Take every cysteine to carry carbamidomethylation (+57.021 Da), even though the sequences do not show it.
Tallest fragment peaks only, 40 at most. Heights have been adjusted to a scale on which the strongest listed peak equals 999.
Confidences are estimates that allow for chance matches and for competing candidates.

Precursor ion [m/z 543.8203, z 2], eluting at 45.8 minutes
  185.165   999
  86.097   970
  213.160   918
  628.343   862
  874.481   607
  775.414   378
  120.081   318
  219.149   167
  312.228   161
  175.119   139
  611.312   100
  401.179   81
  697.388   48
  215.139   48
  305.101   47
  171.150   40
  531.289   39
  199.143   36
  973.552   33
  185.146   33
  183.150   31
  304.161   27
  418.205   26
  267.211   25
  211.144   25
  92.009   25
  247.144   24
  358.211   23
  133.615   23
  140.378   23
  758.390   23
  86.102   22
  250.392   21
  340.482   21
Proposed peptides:
1. IVVFPLNER | secure
Molecular formula: C51H83N13O13; Monoisotopic mass: 1085.6233 Da; Intensity explained: 95%; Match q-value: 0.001; Measured neutral mass: 1085.626 Da; Cleavage: one end was not made by the enzyme; Order not fixed by the main ion series: none
Identified fragments: 185.165 is a2; 86.097 is imm L/I; 213.160 is b2; 628.343 is y5; 874.481 is y7; 775.414 is y6; 120.081 is imm F; 219.149 is internal VF-CO; 312.228 is b3; 175.119 is y1; 611.312 is y5-NH3; 401.179 is y3-NH3; 171.150 is internal VV-CO; 531.289 is y4; 199.143 is internal VV; 973.552 is y8; 183.150 is internal PL-CO; 304.161 is y2; 418.205 is y3; 211.144 is internal PL; 247.144 is internal VF; 358.211 is internal FPL; 758.390 is y6-NH3

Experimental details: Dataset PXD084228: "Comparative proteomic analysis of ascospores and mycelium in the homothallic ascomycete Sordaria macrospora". Origin (species): Sordaria macrospora. Sample details: genotype: wild type; medium: SWG medium. Protein cleavage by trypsin. The measurements used Q Exactive HF as the mass spectrometer and HCD for fragmentation.